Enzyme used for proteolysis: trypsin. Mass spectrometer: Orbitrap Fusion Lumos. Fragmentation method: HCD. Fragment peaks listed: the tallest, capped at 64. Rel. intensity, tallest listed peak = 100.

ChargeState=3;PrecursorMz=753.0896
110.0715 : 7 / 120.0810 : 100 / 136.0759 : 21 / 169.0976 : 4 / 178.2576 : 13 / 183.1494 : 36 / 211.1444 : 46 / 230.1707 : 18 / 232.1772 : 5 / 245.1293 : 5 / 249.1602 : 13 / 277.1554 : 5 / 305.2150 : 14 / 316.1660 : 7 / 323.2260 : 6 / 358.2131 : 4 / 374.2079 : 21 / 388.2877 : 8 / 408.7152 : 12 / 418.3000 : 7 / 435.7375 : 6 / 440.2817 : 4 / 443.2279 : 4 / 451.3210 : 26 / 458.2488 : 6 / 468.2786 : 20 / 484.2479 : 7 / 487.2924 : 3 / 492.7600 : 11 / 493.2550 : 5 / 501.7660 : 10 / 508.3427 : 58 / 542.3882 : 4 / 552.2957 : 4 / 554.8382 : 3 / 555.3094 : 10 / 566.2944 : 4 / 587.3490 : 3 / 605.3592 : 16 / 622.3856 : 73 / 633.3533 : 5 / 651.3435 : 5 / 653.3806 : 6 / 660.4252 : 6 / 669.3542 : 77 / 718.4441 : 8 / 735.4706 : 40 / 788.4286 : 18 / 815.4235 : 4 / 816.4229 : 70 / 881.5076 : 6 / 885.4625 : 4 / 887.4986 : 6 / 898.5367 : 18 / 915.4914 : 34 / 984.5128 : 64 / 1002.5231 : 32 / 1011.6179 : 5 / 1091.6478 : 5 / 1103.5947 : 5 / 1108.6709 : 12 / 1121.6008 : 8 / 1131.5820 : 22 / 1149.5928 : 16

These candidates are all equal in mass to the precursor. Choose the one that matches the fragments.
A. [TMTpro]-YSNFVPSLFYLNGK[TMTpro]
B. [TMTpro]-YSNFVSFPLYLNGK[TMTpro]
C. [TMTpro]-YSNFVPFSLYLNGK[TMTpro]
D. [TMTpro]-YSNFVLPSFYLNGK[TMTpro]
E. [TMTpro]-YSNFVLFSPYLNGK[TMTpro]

The answer is B.

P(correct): 0.99
Marked peaks: [(120.0810, "imm F"), (136.0759, "imm Y"), (183.1494, "int(PL-CO)"), (211.1444, "int(PL)"), (245.1293, "int(FP)"), (249.1602, "int(LY-CO)"), (277.1554, "int(LY)"), (305.2150, "tag ion"), (358.2131, "int(FPL)"), (374.2079, "int(PLY)"), (440.2817, "a(1)"), (451.3210, "y(1)"), (468.2786, "b(1)"), (487.2924, "int(PLYL)"), (508.3427, "y(2)"), (554.8382, "y(7)++"), (555.3094, "b(2)"), (605.3592, "y(3)-NH3"), (622.3856, "y(3)"), (651.3435, "b(3)-H2O"), (669.3542, "b(3)"), (718.4441, "y(4)-NH3"), (735.4706, "y(4)"), (788.4286, "a(4)"), (816.4229, "b(4)"), (881.5076, "y(5)-NH3"), (887.4986, "a(5)"), (898.5367, "y(5)"), (915.4914, "b(5)"), (984.5128, "b(6)-H2O"), (1002.5231, "b(6)"), (1011.6179, "y(6)"), (1091.6478, "y(7)-NH3"), (1108.6709, "y(7)"), (1121.6008, "a(7)"), (1131.5820, "b(7)-H2O"), (1149.5928, "b(7)")]